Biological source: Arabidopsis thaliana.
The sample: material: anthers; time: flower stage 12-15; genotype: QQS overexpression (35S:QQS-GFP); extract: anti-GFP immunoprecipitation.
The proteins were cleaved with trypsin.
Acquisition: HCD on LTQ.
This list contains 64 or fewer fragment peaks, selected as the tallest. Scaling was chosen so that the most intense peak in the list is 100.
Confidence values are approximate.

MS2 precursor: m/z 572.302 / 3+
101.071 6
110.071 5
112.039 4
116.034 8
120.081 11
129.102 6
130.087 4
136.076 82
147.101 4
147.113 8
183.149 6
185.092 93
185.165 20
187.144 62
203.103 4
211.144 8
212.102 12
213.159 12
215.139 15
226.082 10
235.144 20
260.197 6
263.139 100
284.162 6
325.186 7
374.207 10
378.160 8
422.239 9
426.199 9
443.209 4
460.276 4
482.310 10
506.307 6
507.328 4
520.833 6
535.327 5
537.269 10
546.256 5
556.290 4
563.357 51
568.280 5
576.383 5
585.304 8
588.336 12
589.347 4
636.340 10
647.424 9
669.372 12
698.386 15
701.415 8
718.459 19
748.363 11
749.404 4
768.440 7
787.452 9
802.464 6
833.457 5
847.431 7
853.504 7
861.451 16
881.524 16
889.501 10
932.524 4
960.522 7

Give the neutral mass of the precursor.
1713.884 Da, calculated as (m/z − 1.00728) × 3.

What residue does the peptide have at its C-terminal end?
The residue is lysine (K).

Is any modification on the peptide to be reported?
Negative.

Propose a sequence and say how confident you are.
TIYVDAYSTIQEAIK (confidence 0.99)

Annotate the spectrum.
101.071 is Imm-Q; 129.102 is y1-H2O; 130.087 is y1-NH3; 136.076 is Imm-Y; 147.113 is y1; 187.144 is a2; 215.139 is b2; 260.197 is y2; 460.276 is y4; 588.336 is y5; 701.415 is y6; 802.464 is y7; 889.501 is y8

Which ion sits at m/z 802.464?
That's y7 at m/z 802.464, in other words the last 7 residues (TIQEAIK), charge 1+.

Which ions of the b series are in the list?
b2.

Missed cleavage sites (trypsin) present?
Zero.